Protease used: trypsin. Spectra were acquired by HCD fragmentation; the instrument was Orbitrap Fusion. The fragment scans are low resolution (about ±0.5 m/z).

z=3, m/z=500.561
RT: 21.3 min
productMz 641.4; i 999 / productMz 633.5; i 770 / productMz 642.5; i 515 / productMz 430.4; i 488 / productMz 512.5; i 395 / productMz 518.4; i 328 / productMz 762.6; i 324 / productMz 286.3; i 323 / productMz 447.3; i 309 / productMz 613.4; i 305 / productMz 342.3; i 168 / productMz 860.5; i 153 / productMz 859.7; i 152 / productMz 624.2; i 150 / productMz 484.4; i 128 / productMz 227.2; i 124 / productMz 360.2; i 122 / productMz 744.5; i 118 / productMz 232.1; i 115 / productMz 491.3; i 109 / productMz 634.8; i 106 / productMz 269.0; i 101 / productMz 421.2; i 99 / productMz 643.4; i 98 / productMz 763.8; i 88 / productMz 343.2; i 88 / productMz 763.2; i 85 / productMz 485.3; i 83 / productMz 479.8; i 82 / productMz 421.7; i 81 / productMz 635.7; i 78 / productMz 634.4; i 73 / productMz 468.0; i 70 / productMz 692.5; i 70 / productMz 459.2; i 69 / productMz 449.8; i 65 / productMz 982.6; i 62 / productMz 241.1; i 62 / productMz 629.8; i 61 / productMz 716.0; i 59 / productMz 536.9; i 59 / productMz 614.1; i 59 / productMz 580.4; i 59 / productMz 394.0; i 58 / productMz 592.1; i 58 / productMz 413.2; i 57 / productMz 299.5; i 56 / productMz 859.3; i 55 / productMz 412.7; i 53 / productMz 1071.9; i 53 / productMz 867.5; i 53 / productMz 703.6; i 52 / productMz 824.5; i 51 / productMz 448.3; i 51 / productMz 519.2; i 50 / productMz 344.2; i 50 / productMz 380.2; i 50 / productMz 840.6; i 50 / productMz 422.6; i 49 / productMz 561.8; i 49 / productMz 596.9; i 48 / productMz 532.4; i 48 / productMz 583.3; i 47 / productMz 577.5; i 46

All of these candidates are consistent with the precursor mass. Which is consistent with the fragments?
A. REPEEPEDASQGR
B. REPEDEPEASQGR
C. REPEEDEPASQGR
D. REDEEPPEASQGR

A, REPEEPEDASQGR. Number of matched b and y ions: 15 for A, 10 for B, 13 for C and 11 for D.

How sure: very high, 99%
Ions assigned:
641.4  b(5)+
633.5  y(6)+
642.5  b(5)+ iso1
430.4  y(8)++
512.5  b(4)+
518.4  y(5)+
762.6  y(7)+
286.3  b(2)+
447.3  y(4)+
342.3  y(3)-H2O+
859.7  y(8)+
484.4  a(4)+
360.2  y(3)+
744.5  y(7)-H2O+
232.1  y(2)+
634.8  b(11)++
634.4  y(6)+ iso1
982.6  b(8)+
867.5  b(7)+
448.3  y(4)+ iso1